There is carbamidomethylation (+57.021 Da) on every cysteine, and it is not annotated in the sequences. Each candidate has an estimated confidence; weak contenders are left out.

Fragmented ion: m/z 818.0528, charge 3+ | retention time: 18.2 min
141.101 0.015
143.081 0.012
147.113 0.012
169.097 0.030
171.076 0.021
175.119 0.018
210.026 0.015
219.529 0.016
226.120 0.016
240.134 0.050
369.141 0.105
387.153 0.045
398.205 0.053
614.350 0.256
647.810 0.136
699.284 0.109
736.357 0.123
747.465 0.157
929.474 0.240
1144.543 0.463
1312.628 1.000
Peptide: [Gln->pyro-Glu]-QSSTPAPAAASSTPATDGEQPAAEVK
Estimated probability: 60%
Neutral mass: 2451.137 Da
Ion assignments:
mz,ion
141.10,int. PA-CO
143.08,int. AA
147.11,y(1)
169.10,int. PA
171.08,a(2)
226.12,int. QP
240.13,int. APA
369.14,b(4)-H2O
387.15,b(4)
398.21,int. PAAAS
614.35,y(6)
647.81,y(13)-H2O^2+
1144.54,y(11)
1312.63,y(13)

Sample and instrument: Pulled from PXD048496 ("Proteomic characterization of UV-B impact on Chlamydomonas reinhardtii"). Species of origin: Chlamydomonas reinhardtii. Conditions of this sample: material: cells, membrane-enriched pellet; treatment: UV-B; time: 16 h; medium: High Salt Medium. The digest was prepared with trypsin. Measured on Q Exactive HF.